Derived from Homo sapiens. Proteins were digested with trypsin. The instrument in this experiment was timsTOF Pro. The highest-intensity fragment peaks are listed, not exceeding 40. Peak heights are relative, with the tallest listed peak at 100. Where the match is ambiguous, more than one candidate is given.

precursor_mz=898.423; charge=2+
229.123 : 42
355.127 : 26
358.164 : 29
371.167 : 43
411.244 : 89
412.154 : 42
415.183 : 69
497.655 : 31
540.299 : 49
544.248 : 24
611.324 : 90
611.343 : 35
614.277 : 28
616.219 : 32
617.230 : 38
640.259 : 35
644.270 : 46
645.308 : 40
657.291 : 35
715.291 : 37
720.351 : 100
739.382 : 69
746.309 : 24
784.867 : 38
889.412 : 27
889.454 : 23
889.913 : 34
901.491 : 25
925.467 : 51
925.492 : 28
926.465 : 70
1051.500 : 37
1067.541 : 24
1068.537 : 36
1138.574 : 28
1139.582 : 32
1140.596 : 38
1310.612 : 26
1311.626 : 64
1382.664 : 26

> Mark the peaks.
ion	m/z
y3 +HVR	411.244
y4 +E	540.299
y5 +A	611.324
y6 +Q	739.382
y7 +W	925.467
y9 +AA	1067.541
y10 +A	1138.574
y12 +GD	1310.612
b2 +DL	229.123
b3 +E	358.164
b4 +G	415.183
b7-H2O	640.259
parent-H2O++	889.412
parent-NH3++	889.913
y10 isotope	1139.582

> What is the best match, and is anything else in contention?
DLEGAGDAAAWQAEHVR (prob. 0.99)

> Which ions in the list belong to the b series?
b2, b3 and b4.

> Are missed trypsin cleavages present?
The peptide contains none.

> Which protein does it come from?
Protein adenylyltransferase SelO, mitochondrial (SELENOO, Q9BVL4), residues 569 to 585.